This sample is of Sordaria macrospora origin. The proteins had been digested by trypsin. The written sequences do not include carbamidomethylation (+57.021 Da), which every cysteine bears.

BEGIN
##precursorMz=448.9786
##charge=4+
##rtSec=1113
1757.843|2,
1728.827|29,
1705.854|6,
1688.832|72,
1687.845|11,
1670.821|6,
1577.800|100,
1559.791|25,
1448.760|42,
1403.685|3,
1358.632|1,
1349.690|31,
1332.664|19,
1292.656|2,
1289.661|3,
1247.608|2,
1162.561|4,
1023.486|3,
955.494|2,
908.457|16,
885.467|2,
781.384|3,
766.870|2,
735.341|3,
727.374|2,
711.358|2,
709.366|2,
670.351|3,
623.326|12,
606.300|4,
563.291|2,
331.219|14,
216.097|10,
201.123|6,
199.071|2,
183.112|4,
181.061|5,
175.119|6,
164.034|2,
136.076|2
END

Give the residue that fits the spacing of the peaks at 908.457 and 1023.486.
Taking the difference yields 115.029, in agreement with aspartate (D), residue mass 115.027.

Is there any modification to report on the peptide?
No.

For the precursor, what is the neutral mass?
Computed: 1791.885 Da. Method: (m/z − 1.00728) × 4.

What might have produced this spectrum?
SQEVGLRDGVEYERR - very high

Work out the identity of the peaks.
175.119,y1
331.219,y2
623.326,y4
908.457,y7
1023.486,y8
1349.690,y11
1448.760,y12
1577.800,y13
1705.854,y14
216.097,b2
606.300,y4-NH3
735.341,y5-NH3
1162.561,y9-NH3
1332.664,y11-NH3
1559.791,y13-H2O
1687.845,y14-H2O
1688.832,y14-NH3
199.071,b2-NH3
136.076,Y immonium

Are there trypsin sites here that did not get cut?
2, namely after R7 and R14.

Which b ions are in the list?
b2.